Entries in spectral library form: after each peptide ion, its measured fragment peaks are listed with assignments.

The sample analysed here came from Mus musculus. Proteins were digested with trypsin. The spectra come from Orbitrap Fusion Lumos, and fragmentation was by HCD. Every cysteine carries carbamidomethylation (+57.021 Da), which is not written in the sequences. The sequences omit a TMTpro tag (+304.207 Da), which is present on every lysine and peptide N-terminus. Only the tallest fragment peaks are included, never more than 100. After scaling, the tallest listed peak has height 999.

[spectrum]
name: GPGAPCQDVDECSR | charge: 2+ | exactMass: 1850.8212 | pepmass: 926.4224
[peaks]
102.424: 73 / 102.689: 68 / 108.931: 63 / 135.847: 78 / 149.069: 97 / 149.088: 99
149.105: 111 / 149.114: 143 / 149.122: 199 / 149.131: 377 / 149.140: 573 / 149.150: 941
149.160: 418 / 149.170: 300 / 149.179: 162 / 149.187: 108 / 149.196: 121 / 175.119: 251 y1
178.254: 155 / 178.263: 792 / 193.078: 93 / 230.170: 225 / 291.338: 115 / 305.214: 132 tag ion
323.227: 177 / 324.014: 109 / 334.242: 120 a1 / 340.044: 111 / 362.236: 627 b1 / 422.183: 173 y3
501.178: 188 internal PCQD / 516.310: 290 b3 / 551.225: 998 y4 / 559.353: 407 a4 / 587.348: 999 b4 / 590.234: 129
629.061: 122 / 707.341: 123 / 715.277: 165 internal PCQDVD / 765.321: 827 y6 / 784.226: 114 / 875.372: 122
880.355: 145 y7 / 982.416: 116 / 1119.175: 127 / 1265.490: 780 y10 / 1490.607: 288 y13 / 1677.686: 163
1694.706: 850 / 1697.712: 214
Assignment confidence: secure